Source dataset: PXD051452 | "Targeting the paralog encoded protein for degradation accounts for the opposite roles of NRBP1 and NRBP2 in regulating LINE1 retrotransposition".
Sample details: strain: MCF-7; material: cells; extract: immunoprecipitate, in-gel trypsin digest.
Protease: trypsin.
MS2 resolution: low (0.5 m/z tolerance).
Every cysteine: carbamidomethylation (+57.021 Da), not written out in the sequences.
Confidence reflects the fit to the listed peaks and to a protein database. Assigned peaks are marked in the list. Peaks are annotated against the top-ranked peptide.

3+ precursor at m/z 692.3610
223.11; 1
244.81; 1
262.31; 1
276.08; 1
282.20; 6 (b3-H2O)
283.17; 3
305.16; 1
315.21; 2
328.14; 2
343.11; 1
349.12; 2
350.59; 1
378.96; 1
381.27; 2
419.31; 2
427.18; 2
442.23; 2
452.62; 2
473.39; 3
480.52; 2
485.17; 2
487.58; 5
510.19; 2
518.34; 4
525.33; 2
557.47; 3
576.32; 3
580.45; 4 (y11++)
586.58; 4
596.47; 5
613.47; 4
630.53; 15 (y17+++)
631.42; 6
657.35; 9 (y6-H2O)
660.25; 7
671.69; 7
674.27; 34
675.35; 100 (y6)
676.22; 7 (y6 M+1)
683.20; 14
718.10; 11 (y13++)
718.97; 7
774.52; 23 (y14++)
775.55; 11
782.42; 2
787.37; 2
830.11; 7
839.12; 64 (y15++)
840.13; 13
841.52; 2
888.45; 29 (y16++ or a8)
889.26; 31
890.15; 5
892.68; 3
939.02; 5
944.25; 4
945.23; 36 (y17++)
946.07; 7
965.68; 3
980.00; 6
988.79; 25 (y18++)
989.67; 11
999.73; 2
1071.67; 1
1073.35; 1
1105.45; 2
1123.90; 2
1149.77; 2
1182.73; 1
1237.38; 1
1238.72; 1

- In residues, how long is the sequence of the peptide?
  Residue count: 19.

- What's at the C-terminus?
  K = lysine.

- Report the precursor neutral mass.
  2074.061 Da, i.e. (m/z − 1.00728) × 3.

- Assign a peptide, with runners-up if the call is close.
  VSLVELCDGQADLATKVEK
Posterior probability: 0.99

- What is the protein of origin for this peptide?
  Constitutive coactivator of PPAR-gamma-like protein 2 (FAM120C, Q9NX05), residues 870 to 888.